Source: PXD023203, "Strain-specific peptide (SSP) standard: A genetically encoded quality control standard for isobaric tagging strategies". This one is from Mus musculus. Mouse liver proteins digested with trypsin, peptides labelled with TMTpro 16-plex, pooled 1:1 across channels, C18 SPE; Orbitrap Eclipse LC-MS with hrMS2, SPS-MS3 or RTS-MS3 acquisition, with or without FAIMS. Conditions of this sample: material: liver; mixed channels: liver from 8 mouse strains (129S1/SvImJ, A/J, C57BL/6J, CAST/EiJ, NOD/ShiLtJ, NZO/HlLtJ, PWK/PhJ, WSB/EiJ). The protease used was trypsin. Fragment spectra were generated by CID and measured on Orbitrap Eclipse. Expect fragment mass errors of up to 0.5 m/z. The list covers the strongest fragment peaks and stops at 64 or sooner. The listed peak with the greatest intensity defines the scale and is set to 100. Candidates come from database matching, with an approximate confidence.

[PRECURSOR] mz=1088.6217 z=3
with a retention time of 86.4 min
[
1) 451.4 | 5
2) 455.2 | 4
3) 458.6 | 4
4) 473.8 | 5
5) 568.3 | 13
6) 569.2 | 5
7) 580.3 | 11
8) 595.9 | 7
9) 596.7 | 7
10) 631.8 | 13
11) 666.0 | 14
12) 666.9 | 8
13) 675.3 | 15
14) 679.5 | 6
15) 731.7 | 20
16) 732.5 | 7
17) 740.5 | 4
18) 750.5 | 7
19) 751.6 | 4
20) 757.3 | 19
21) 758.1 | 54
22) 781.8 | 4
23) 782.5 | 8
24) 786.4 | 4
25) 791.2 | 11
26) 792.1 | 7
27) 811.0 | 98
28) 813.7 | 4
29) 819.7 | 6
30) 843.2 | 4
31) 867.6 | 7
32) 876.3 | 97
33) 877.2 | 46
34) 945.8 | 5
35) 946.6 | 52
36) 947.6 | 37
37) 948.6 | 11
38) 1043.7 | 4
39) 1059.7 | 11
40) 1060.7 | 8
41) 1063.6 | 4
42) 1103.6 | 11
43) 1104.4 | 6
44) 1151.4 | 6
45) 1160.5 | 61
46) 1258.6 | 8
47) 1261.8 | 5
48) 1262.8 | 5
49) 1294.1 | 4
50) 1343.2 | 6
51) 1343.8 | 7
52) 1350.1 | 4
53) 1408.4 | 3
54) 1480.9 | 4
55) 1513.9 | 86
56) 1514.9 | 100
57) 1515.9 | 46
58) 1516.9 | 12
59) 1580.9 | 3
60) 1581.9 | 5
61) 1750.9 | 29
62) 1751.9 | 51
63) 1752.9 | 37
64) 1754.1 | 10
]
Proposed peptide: [TMTpro]-AIALLEQFASMTGIPEDIIPVAVEK[TMTpro] (prob. 0.99)
Formula: C137[13C]14H249N29[15N]4O43S; Theoretical neutral mass: 3262.8384 Da; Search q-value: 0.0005; From protein: Carboxylesterase 1F (Ces1f, Q91WU0); Location: 376-400; Organism: Mus musculus; Residues the ladder does not order: A1-L5, E6-Q7, F8-A9, S10-T12, G13-I14, P15-I18, P20-V21
Annotation:
[
1) 451.4 | 5 y1
2) 455.2 | 4 none
3) 458.6 | 4 none
4) 473.8 | 5 y6(2+)
5) 568.3 | 13 none
6) 569.2 | 5 none
7) 580.3 | 11 y2
8) 595.9 | 7 none
9) 596.7 | 7 none
10) 631.8 | 13 b9(2+)
11) 666.0 | 14 none
12) 666.9 | 8 none
13) 675.3 | 15 none
14) 679.5 | 6 y3
15) 731.7 | 20 none
16) 732.5 | 7 none
17) 740.5 | 4 none
18) 750.5 | 7 y4
19) 751.6 | 4 y4 iso1
20) 757.3 | 19 y11(2+)
21) 758.1 | 54 none
22) 781.8 | 4 none
23) 782.5 | 8 none
24) 786.4 | 4 b5
25) 791.2 | 11 b12(2+)
26) 792.1 | 7 none
27) 811.0 | 98 none
28) 813.7 | 4 none
29) 819.7 | 6 none
30) 843.2 | 4 none
31) 867.6 | 7 none
32) 876.3 | 97 b14(2+)
33) 877.2 | 46 none
34) 945.8 | 5 none
35) 946.6 | 52 y6
36) 947.6 | 37 y6 iso1
37) 948.6 | 11 none
38) 1043.7 | 4 b7
39) 1059.7 | 11 y7
40) 1060.7 | 8 y7 iso1
41) 1063.6 | 4 none
42) 1103.6 | 11 b18(2+)
43) 1104.4 | 6 none
44) 1151.4 | 6 none
45) 1160.5 | 61 none
46) 1258.6 | 8 none
47) 1261.8 | 5 b9
48) 1262.8 | 5 none
49) 1294.1 | 4 none
50) 1343.2 | 6 none
51) 1343.8 | 7 y22-H2O(2+)
52) 1350.1 | 4 none
53) 1408.4 | 3 none
54) 1480.9 | 4 none
55) 1513.9 | 86 y11
56) 1514.9 | 100 y11 iso1
57) 1515.9 | 46 none
58) 1516.9 | 12 none
59) 1580.9 | 3 b12
60) 1581.9 | 5 none
61) 1750.9 | 29 b14
62) 1751.9 | 51 none
63) 1752.9 | 37 none
64) 1754.1 | 10 none
]